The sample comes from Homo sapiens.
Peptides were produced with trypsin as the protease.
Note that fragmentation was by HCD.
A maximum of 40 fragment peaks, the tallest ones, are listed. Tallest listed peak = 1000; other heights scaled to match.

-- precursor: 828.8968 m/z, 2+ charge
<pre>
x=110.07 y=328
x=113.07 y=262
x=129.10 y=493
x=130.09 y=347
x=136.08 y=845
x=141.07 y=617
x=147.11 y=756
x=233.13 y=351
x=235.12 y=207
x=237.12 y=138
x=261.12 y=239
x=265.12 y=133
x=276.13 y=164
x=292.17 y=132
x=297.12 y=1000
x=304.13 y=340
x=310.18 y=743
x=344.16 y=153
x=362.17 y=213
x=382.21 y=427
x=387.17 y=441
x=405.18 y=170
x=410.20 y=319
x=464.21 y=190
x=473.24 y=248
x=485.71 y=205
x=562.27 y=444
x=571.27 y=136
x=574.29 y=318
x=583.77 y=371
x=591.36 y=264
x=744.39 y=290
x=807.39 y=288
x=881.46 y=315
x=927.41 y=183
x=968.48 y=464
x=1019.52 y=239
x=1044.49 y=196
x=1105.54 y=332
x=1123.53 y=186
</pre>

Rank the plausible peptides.
#1 [Carbamyl]-PYTFHSHGITYYK | 99%

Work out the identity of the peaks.
110.07 → imm(H)
113.07 → a1
129.10 → y1-18
130.09 → y1-17
136.08 → imm(Y)
141.07 → b1
147.11 → y1
237.12 → internal YT-28
265.12 → internal YT
276.13 → a2
292.17 → y2-18
304.13 → b2
310.18 → y2
387.17 → b3-18
405.18 → b3
473.24 → y3
485.71 → b8^2
574.29 → y4
583.77 → b10-18^2
744.39 → y6
881.46 → y7
968.48 → y8
1105.54 → y9

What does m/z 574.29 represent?
The ion y4 gives the peak at m/z 574.29; it corresponds to the last 4 residues (TYYK), charge 1+.

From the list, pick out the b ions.
b1, b2, b3 and b8.

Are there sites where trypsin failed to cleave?
Zero missed sites.

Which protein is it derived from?
Ceruloplasmin (CP, P00450), residues 116 to 128.